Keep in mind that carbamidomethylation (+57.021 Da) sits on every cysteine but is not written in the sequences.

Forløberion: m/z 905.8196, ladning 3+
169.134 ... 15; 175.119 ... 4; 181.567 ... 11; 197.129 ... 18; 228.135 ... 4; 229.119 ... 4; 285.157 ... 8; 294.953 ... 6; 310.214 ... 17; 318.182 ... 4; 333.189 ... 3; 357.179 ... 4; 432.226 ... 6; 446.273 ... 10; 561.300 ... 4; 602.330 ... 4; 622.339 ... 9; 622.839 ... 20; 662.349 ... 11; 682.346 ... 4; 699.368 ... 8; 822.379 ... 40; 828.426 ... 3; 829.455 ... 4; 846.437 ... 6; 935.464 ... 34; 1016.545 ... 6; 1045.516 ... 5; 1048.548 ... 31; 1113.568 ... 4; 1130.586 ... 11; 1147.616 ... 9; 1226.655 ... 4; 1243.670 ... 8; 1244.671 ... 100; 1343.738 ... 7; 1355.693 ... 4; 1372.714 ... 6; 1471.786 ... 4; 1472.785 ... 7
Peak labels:
169.134 int(VP-CO)
175.119 y1
197.129 int(VP)
228.135 int(NL)
229.119 b2
285.157 int(NK[Acetyl])
310.214 int(PVL)
318.182 int(K[Acetyl]F)
333.189 y3
357.179 int(NLE)
432.226 int(NK[Acetyl]F)
446.273 y4
561.300 y5
602.330 int(NK[Acetyl]FK[Acetyl])
622.339 b10++
622.839 y11++
662.349 y6
682.346 b6-NH3
699.368 b6
822.379 y7
828.426 b7-H2O
846.437 b7
935.464 y8
1016.545 b8
1048.548 y9
1113.568 b9-NH3
1130.586 b9
1147.616 y10
1226.655 b10-NH3
1243.670 b10
1244.671 y11
1343.738 y12
1355.693 b11-NH3
1372.714 b11
1471.786 b12
1472.785 y13
Plausible peptides:
* LDSVNK[Acetyl]FK[Acetyl]NLEVPVLICTDLASR [likely, 75%]
Measured neutral mass: 2714.437 Da

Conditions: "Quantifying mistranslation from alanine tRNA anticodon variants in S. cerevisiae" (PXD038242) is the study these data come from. The biological source of the sample is Saccharomyces cerevisiae. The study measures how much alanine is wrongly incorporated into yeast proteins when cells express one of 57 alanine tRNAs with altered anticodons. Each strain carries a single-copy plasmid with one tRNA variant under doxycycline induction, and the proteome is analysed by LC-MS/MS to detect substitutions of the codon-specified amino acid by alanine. Sample conditions: material: cells; medium: medium lacking leucine and uracil. The enzyme used for digestion was trypsin. Instrument: Orbitrap Eclipse, HCD.